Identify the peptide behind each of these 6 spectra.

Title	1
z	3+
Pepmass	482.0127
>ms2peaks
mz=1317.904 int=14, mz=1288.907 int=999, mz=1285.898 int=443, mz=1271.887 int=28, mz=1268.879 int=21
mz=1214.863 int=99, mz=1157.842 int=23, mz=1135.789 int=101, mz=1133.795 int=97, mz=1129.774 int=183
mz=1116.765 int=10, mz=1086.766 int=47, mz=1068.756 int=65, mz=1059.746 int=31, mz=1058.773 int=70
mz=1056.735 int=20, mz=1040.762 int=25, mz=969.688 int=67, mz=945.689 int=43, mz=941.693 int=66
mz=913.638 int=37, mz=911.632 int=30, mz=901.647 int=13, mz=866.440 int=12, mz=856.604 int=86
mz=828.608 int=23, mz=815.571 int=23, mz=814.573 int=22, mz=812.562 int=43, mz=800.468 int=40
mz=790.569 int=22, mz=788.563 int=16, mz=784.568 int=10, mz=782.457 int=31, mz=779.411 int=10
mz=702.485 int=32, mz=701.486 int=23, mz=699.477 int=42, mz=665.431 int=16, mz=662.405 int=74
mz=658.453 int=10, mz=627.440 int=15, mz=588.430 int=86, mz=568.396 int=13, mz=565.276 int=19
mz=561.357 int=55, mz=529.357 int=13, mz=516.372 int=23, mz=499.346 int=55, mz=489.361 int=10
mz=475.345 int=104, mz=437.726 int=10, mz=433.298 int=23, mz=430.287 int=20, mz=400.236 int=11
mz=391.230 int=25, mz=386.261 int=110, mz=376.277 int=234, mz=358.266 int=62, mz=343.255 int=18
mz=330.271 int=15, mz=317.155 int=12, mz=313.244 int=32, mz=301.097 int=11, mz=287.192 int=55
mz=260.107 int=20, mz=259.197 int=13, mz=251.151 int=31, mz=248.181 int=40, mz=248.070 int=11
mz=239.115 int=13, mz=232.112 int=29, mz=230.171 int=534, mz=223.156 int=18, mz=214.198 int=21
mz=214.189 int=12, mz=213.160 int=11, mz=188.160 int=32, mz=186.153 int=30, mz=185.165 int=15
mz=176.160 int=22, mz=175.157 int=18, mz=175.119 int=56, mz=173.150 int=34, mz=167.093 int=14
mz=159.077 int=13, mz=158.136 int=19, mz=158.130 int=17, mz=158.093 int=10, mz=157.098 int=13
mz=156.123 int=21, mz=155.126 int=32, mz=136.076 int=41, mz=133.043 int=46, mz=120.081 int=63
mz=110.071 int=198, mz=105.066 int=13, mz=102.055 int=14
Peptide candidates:
#1 [TMT6plex]-GVLK[TMT6plex]IVK[TMT6plex] (99%)
Elemental formula: C60[13C]12H129N12[15N]3O14; Intensity explained: 31%; Backbone bonds with an ion: 6 of 6; Protein match: Peptidyl-prolyl cis-trans isomerase FKBP5 (FKBP5, Q13451); Observed mass: 1443.016 Da; Order not fixed by the main ion series: none
Peak identities:
  230.17 whole tag
  259.20 a1+
  287.19 b1+
  358.27 a2+
  376.28 y1+
  386.26 b2+
  475.35 y2+
  499.35 b3+
  588.43 y3+
  828.61 a4+
  856.60 b4+
  941.69 a5+
  945.69 y4+
  969.69 b5+
  1040.76 a6+
  1058.77 y5+
  1068.76 b6+
  1157.84 y6+

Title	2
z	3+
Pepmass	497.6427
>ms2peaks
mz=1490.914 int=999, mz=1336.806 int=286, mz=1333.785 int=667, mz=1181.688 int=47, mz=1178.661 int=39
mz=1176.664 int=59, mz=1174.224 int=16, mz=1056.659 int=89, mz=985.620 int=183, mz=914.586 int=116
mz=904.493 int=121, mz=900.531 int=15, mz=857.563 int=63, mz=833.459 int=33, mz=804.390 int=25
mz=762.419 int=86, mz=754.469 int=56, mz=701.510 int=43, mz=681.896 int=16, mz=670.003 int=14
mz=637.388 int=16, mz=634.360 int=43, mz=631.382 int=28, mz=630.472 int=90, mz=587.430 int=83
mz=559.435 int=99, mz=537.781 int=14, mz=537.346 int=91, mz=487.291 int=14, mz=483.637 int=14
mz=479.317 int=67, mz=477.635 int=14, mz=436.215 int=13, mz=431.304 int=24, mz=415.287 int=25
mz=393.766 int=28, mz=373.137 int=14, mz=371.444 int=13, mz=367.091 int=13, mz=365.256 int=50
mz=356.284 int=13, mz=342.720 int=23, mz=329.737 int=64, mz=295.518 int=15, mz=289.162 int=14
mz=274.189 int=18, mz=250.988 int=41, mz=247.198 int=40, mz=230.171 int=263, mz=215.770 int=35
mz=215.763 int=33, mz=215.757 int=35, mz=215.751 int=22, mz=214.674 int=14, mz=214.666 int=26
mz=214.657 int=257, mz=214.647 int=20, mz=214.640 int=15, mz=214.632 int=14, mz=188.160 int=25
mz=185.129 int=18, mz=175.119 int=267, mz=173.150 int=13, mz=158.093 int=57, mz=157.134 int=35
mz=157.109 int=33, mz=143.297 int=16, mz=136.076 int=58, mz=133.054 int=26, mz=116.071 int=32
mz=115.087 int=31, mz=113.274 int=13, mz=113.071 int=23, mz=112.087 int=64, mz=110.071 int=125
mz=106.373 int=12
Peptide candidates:
#1 [TMT6plex]-K[TMT6plex]AAGAEEK[TMT6plex] (90%)
Elemental formula: C57[13C]12H118N13[15N]3O19; Intensity explained: 37%; Backbone bonds with an ion: 5 of 7; Protein match: E3 SUMO-protein ligase CBX4 (CBX4, O00257); Observed mass: 1489.906 Da; Order not fixed by the main ion series: E6-K8
Peak identities:
  230.17 whole tag
  329.74 b2++
  365.26 b3++
  393.77 b4++
  559.44 a1+
  587.43 b1+
  630.47 a2+
  634.36 y3+
  701.51 a3+
  762.42 y5+
  833.46 y6+
  857.56 b5+
  904.49 y7+
  1490.91 precursor+

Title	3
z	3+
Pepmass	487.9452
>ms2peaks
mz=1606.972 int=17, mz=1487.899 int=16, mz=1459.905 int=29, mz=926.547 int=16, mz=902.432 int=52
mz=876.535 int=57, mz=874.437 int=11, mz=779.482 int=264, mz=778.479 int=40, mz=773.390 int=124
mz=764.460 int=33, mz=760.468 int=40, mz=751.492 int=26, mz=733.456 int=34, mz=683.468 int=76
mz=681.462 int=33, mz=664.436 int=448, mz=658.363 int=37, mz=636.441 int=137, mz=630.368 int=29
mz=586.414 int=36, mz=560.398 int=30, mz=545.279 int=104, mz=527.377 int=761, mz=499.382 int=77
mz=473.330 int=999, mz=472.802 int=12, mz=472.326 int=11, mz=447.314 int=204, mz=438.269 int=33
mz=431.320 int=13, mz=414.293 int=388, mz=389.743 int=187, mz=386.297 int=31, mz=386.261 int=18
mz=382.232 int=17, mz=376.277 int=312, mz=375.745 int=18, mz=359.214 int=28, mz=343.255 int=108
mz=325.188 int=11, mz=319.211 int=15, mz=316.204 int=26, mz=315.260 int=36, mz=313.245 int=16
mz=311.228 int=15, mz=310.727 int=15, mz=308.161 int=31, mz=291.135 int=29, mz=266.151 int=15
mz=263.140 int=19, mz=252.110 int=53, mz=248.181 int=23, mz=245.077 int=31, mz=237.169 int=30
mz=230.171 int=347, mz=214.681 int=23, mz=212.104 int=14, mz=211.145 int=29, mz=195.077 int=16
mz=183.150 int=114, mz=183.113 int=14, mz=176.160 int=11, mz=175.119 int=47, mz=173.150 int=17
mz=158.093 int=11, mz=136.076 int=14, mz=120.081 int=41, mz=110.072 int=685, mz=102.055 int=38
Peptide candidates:
#1 [TMT6plex]-EEGIDELAK[TMT6plex] (90%)
Elemental formula: C58[13C]8H110N12[15N]2O22; Intensity explained: 20%; Backbone bonds with an ion: 7 of 8; Protein match: Phosphoserine phosphatase (PSPH, P78330); Observed mass: 1460.814 Da; Order not fixed by the main ion series: E2-G3
Peak identities:
  102.06 E immonium
  230.17 whole tag
  359.21 b1+
  376.28 y1+
  447.31 y2+
  545.28 b3+
  560.40 y3+
  630.37 a4+
  658.36 b4+
  773.39 b5+
  874.44 a6+
  902.43 b6+

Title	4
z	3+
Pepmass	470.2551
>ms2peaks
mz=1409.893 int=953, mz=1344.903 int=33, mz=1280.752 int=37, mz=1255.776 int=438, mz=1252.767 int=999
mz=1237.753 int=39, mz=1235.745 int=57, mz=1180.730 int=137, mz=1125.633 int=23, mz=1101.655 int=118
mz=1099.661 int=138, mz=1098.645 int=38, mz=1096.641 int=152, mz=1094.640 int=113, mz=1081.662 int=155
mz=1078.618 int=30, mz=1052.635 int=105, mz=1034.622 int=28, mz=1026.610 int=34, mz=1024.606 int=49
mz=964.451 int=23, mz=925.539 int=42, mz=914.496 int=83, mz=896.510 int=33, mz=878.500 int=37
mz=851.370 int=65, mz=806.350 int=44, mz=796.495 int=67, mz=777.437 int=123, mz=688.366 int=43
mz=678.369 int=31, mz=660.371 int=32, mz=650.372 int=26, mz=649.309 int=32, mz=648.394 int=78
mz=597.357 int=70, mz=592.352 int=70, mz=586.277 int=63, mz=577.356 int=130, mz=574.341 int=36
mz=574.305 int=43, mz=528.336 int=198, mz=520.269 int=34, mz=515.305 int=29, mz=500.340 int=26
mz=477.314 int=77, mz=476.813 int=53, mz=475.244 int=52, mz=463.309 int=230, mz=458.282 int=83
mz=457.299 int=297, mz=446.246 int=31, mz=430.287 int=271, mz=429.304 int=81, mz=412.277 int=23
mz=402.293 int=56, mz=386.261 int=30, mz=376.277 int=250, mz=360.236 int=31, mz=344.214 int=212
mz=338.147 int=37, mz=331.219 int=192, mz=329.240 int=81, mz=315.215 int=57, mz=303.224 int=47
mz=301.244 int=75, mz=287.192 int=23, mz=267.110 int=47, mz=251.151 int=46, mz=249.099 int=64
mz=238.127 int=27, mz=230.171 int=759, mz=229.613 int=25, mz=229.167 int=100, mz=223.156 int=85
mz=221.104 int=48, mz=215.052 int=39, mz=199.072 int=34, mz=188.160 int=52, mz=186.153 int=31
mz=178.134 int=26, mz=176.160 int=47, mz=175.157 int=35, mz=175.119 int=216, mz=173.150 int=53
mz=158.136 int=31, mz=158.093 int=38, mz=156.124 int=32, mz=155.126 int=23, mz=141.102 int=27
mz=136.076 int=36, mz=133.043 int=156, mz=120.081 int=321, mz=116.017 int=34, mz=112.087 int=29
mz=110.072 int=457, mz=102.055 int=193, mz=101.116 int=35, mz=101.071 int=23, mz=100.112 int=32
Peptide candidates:
#1 [TMT6plex]-NLAC[Carbamidomethyl]EESK[TMT6plex] (90%)
Elemental formula: C53[13C]8H103N13[15N]2O20S; Intensity explained: 25%; Backbone bonds with an ion: 7 of 7; Protein match: Structural maintenance of chromosomes protein 2 (SMC2, O95347); Observed mass: 1407.743 Da; Order not fixed by the main ion series: none
Peak identities:
  102.06 E immonium
  133.04 C(cam) immonium
  223.16 y2-H2O++
  230.17 whole tag
  344.21 b1+
  376.28 y1+
  429.30 a2+
  457.30 b2+
  463.31 y2+
  500.34 a3+
  528.34 b3+
  574.34 y3-H2O+
  592.35 y3+
  660.37 a4+
  688.37 b4+

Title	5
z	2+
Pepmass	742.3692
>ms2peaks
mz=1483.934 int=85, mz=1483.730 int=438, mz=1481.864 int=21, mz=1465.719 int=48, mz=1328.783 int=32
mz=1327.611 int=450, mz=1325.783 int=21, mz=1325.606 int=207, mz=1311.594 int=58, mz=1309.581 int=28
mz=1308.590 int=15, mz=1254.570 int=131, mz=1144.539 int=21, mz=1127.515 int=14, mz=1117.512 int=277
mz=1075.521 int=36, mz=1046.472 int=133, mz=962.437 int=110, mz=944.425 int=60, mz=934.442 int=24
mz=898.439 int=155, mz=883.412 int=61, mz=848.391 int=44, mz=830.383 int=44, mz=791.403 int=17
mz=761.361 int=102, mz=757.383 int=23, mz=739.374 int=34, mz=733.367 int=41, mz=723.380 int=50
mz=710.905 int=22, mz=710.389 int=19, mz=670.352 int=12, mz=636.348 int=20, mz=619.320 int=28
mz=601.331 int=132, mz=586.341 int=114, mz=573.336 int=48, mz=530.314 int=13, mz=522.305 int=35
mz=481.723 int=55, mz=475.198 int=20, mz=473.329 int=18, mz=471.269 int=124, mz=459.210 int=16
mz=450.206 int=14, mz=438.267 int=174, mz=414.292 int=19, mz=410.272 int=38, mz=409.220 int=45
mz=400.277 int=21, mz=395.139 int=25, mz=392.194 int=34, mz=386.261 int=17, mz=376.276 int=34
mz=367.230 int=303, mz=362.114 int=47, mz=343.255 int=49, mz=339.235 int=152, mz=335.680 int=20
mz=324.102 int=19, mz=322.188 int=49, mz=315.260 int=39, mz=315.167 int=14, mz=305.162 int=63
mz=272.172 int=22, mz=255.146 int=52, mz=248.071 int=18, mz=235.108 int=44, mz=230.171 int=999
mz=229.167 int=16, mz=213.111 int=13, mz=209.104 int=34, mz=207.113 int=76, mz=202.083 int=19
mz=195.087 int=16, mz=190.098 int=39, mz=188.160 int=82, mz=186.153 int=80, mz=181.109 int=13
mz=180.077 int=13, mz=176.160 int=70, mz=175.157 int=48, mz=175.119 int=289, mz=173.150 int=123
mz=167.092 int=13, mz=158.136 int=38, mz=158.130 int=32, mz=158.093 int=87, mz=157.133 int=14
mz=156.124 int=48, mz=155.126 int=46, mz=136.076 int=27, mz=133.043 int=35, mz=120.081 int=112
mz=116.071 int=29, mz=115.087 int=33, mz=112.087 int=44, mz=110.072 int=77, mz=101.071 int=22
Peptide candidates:
#1 [TMT6plex]-HAYC[Carbamidomethyl]SNLSFR (99%)
Elemental formula: C62[13C]4H99N18[15N]O18S; Intensity explained: 60%; Backbone bonds with an ion: 9 of 9; Protein match: Cytokine receptor-like factor 1 (CRLF1, O75462); Observed mass: 1482.724 Da; Order not fixed by the main ion series: none
Peak identities:
  110.07 H immonium
  112.09 R-NH3 immonium
  120.08 F immonium
  133.04 C(cam) immonium
  136.08 Y immonium
  158.09 y1-NH3+
  175.12 y1+
  230.17 whole tag
  305.16 y2-NH3+
  315.17 internal-SNL
  322.19 y2+
  339.24 a1+
  362.11 internal-C[Carbamidomethyl]SN
  367.23 b1+
  392.19 y3-NH3+
  395.14 internal-AYC[Carbamidomethyl]
  409.22 y3+
  410.27 a2+
  438.27 b2+
  475.20 internal-C[Carbamidomethyl]SNL
  481.72 b6++
  522.31 y4+
  573.34 a3+
  601.33 b3+
  619.32 y5-NH3+
  636.35 y5+
  723.38 y6+
  733.37 precursor-H2O++
  761.36 b4+
  830.38 b5-H2O+
  848.39 b5+
  883.41 y7+
  934.44 a6+
  944.43 b6-H2O+
  962.44 b6+
  1046.47 y8+
  1075.52 b7+
  1117.51 y9+
  1144.54 b8-H2O+
  1483.73 precursor+

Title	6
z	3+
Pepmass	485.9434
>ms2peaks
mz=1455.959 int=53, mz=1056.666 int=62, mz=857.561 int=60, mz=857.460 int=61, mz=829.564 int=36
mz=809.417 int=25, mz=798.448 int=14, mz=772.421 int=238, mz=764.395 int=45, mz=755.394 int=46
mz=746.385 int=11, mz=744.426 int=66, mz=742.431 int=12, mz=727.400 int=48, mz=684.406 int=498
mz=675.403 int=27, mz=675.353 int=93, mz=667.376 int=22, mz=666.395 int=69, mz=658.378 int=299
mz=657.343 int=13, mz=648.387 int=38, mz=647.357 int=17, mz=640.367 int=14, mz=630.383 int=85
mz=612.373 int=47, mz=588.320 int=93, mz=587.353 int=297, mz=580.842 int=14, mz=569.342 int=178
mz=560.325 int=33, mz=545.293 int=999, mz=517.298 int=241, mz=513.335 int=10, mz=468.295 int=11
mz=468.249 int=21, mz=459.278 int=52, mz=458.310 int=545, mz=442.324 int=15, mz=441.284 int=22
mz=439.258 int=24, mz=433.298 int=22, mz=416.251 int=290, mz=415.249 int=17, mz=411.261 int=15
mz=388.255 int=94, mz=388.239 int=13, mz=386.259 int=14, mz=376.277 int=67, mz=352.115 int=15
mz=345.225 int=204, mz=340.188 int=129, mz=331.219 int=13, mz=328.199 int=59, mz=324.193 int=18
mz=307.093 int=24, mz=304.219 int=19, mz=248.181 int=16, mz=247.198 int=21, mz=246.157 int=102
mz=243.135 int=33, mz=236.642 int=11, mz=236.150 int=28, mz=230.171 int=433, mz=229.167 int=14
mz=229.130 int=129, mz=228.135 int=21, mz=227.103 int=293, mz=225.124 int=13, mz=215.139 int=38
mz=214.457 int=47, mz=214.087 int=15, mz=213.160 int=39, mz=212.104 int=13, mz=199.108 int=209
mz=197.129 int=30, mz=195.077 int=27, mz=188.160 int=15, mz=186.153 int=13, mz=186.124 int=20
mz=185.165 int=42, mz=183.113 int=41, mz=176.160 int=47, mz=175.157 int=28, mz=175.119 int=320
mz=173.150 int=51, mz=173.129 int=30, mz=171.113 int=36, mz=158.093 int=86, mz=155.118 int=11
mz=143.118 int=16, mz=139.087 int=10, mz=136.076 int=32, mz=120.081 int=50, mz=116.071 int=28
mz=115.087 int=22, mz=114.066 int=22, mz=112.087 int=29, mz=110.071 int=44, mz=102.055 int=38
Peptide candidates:
#1 [TMT6plex]-WELNPEIVAR (99%)
Elemental formula: C64[13C]4H107N16[15N]O18; Intensity explained: 78%; Backbone bonds with an ion: 9 of 9; Protein match: Large ribosomal subunit protein bL9m (MRPL9, Q9BYD2); Observed mass: 1454.808 Da; Order not fixed by the main ion series: none
Peak identities:
  102.06 E immonium
  112.09 R-NH3 immonium
  143.12 internal-VA-CO
  158.09 y1-NH3+
  171.11 internal-VA
  175.12 y1+
  185.17 internal-IV-CO
  199.11 internal-PE-CO
  212.10 internal-NP
  213.16 internal-IV
  215.14 internal-EL-CO
  225.12 internal-EL-H2O
  227.10 internal-PE
  228.14 internal-LN
  229.13 y2-NH3+
  230.17 whole tag
  243.14 internal-EL
  246.16 y2+
  328.20 y3-NH3+
  340.19 internal-PEI
  345.23 y3+
  388.26 a1+
  416.25 b1+
  439.26 internal-PEIV
  441.28 y4-NH3+
  458.31 y4+
  517.30 a2+
  545.29 b2+
  569.34 y5-H2O+
  587.35 y5+
  630.38 a3+
  640.37 b3-H2O+
  658.38 b3+
  666.40 y6-H2O+
  667.38 y6-NH3+
  684.41 y6+
  744.43 a4+
  755.39 b4-NH3+
  772.42 b4+
  798.45 y7+

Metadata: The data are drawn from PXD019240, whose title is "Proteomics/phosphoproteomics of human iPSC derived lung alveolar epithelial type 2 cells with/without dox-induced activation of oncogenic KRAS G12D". The sample was prepared from Homo sapiens. Digestion of the proteins employed trypsin. MS/MS acquired on Q Exactive HF-X. Note that fragments of known charge are reported as if singly charged.